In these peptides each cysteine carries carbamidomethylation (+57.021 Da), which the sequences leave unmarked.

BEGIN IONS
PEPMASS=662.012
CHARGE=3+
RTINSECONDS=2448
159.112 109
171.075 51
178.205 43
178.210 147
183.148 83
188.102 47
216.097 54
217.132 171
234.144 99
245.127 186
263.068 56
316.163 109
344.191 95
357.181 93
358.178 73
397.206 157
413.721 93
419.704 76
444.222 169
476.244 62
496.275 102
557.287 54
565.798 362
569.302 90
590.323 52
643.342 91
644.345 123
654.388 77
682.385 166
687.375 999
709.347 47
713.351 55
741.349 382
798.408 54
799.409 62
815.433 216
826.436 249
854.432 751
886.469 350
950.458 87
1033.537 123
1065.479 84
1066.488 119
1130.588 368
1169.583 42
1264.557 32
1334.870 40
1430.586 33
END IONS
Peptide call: GDSREPVIPFAQPNSLTR, 90%
PTMs: none
Monoisotopic mass: 1983.0174 Da
Bonds covered: 7 of 17
Protein: Iron-sulfur cluster carrier protein (MSMEG_5068, A0R2D0)
Interpreted peaks:
  217.13 int PF-CO
  245.13 int PF
  316.16 int PFA
  344.19 y6++
  444.22 int PFAQ
  476.24 b9++
  557.29 y10-NH3++
  565.80 y10++
  590.32 y5+
  687.38 y6+
  713.35 a7+
  741.35 b7+
  798.41 y7-NH3+
  815.43 y7+
  826.44 a8+
  854.43 b8+
  886.47 y8+
  1033.54 y9+
  1130.59 y10+
  1169.58 b11+

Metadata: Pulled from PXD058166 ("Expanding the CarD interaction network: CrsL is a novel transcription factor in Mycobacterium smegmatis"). The sample is from Mycolicibacterium smegmatis. The sample: material: cells; genotype: ApeB-FLAG; treatment: anhydrotetracycline induction; dose: 10 ng/mL anhydrotetracycline; time: stationary phase (24 h); medium: Middlebrook 7H9 with 0.2% glycerol and 0.05% Tween 80; extract: anti-FLAG immunoprecipitation eluate. Digestion protease: trypsin. The peptide ions were fragmented by HCD; the mass spectrometer was Orbitrap Fusion Lumos.